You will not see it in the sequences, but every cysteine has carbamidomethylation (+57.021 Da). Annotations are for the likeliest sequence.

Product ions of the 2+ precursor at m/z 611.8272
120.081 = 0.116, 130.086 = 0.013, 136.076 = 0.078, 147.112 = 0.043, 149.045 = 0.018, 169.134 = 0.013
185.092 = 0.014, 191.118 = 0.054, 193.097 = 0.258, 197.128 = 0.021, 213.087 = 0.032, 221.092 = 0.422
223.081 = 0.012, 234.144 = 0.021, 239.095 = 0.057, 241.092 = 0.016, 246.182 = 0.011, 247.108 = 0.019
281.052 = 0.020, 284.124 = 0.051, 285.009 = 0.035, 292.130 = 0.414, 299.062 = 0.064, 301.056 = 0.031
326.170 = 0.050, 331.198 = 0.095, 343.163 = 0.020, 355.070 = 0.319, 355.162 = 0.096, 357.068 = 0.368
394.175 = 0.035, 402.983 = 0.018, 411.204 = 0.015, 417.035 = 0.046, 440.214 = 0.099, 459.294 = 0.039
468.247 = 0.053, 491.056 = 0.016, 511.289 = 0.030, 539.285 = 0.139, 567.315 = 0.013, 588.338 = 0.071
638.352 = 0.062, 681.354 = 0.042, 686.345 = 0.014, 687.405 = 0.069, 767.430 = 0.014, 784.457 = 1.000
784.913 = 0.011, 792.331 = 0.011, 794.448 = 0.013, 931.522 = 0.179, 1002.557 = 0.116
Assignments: 147.112 y1, 246.182 y2, 459.294 y4, 588.338 y5, 687.405 y6, 784.457 y7, 931.522 y8, 1002.557 y9, 221.092 b2, 292.130 b3, 130.086 y1-NH3, 767.430 y7-NH3, 193.097 a2, 169.134 int PV-CO, 197.128 int PV, 326.170 int PVE, 343.163 int VEN, 440.214 int PVEN, 539.285 int PVENV, 638.352 int PVENVV, 120.081 imm. F, 136.076 imm. Y
Interpretation: GYAFPVENVVK (prob. 99%)
Mods: none; Theoretical neutral mass: 1221.6394 Da; Error: +0.4 ppm; From protein: Uncharacterized protein LOC113508994 (LOC113508994, A0A7E5X479)

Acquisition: Organisms in this study: Spodoptera frugiperda and Trichoplusia ni. Experimental condition: strain: High Five; material: cells; extract: tryptic peptides, high pH reversed-phase prefractionated; method: MaxQuant Andromeda peak list, HCD FTMS. The proteins underwent trypsin digestion. Charge deconvolution was applied to those fragments whose charge was readable.